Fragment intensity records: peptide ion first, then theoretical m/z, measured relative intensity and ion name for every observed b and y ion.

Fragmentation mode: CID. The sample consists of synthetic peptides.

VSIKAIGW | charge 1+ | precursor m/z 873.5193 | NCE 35
300.19(2) b3 | 428.29(14) b4 | 446.24(2) y4 | 499.32(32) b5 | 574.33(15) y5
612.41(100) b6 | 669.43(54) b7 | 687.42(14) y6 | 774.45(3) y7

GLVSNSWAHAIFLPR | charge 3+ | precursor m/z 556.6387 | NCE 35
171.11(8) b2 | 266.67(2) y4 2+ | 270.18(17) b3 | 272.17(3) y2 | 357.21(7) b4
358.73(1) y6 2+ | 385.26(5) y3 | 427.26(10) y7 2+ | 462.77(20) y8 2+ | 471.26(4) b5
476.74(3) b9 2+ | 512.25(9) b10 2+ | 532.32(43) y4 | 568.80(12) b11 2+ | 599.33(17) y10 2+
642.33(6) b12 2+ | 645.41(2) y5 | 656.35(32) y11 2+ | 698.87(6) b13 2+ | 699.87(99) y12 2+
716.45(2) y6 | 744.37(2) b7 | 749.40(100) y13 2+ | 1023.50(5) b10

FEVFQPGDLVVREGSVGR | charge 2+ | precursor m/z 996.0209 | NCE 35
331.21(1) y3 | 376.19(11) b3 | 418.24(2) y4 | 475.26(18) y5 | 523.26(4) b4
536.32(38) y10 2+ | 593.83(2) y11 2+ | 604.30(9) y6 | 651.31(12) b5 | 670.87(28) y13 2+
734.90(2) y14 2+ | 760.41(3) y7 | 787.40(1) b14 2+ | 808.43(11) y15 2+ | 857.97(100) y16 2+
859.47(2) y8 | 880.45(1) b16 2+ | 920.41(10) b8 | 922.49(3) y17 2+ | 958.54(4) y9
1033.50(2) b9 | 1071.63(76) y10 | 1132.57(2) b10 | 1186.65(2) y11 | 1340.73(9) y13
1387.74(5) b12 | 1516.78(15) b13 | 1573.80(2) b14 | 1660.83(2) b15 | 1759.90(2) b16
1816.92(5) b17

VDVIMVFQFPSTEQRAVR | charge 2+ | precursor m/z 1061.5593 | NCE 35
427.26(2) b4 | 522.28(1) y9 2+ | 558.30(2) b5 | 629.38(5) y5 | 657.36(3) b6
733.38(1) y12 2+ | 804.43(2) b7 | 848.44(3) y14 2+ | 859.47(2) y7 | 904.98(5) y15 2+
924.97(2) b16 2+ | 932.49(4) b8 | 946.51(3) y8 | 954.51(100) y16 2+ | 974.50(2) b17 2+
1012.03(3) y17 2+ | 1043.56(19) y9 | 1079.56(1) b9 | 1190.63(4) y10 | 1318.69(1) y11
1465.75(3) y12 | 1777.89(2) b15 | 1948.00(7) b17

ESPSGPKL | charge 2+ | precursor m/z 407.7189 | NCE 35
132.10(15) y1 | 217.08(9) b2 | 260.20(3) y2 | 299.68(100) y6 2+ | 342.17(13) b7 2+
343.20(5) y7 2+ | 357.25(18) y3 | 401.17(5) b4 | 414.27(41) y4 | 501.30(10) y5
598.36(25) y6 | 683.34(6) b7 | 685.39(1) y7

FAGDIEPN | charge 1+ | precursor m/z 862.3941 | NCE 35
359.16(4) y3 | 391.16(7) b4 | 504.25(3) b5 | 587.27(4) y5 | 633.29(100) b6
644.29(3) y6 | 730.34(13) b7

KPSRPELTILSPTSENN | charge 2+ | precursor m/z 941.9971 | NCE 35
376.15(2) y3 | 455.26(2) b8 2+ | 463.18(4) y4 | 469.29(9) b4 | 511.80(6) b9 2+
566.34(2) b5 | 568.35(4) b10 2+ | 611.86(4) b11 2+ | 660.39(4) b12 2+ | 661.28(74) y6
695.38(15) b6 | 710.91(8) b13 2+ | 748.31(49) y7 | 754.43(8) b14 2+ | 785.91(8) y14 2+
808.47(15) b7 | 818.95(43) b15 2+ | 829.42(9) y15 2+ | 861.39(17) y8 | 875.97(57) b16 2+
877.95(36) y16 2+ | 909.52(23) b8 | 974.48(4) y9 | 1022.60(40) b9 | 1075.53(4) y10
1135.68(100) b10 | 1188.61(6) y11 | 1222.72(70) b11 | 1414.71(8) y13 | 1420.82(4) b13
1507.85(2) b14 | 1570.81(6) y14 | 1636.89(6) b15 | 1657.84(13) y15 | 1754.89(6) y16

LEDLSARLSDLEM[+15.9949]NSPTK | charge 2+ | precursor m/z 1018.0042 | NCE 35
345.21(6) y3 | 629.31(12) b6 | 693.32(12) y6 | 785.42(6) b7 | 839.43(44) y15 2+
896.94(25) y16 2+ | 898.50(12) b8 | 935.45(69) y8 | 1100.56(100) b10 | 1213.64(19) b11
1342.68(31) b12 | 1603.76(6) b14 | 1690.80(12) b15

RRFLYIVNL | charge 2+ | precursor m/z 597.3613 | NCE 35
246.14(11) y2 | 287.18(3) b4 2+ | 313.21(7) b2 | 345.21(5) y3 | 368.72(18) b5 2+
425.26(45) b6 2+ | 458.30(3) y4 | 474.79(85) b7 2+ | 519.31(12) y8 2+ | 531.81(100) b8 2+
573.36(6) b4 | 621.36(1) y5 | 734.44(2) y6 | 736.43(7) b5 | 849.51(8) b6
948.58(18) b7 | 1037.61(5) y8 | 1062.62(2) b8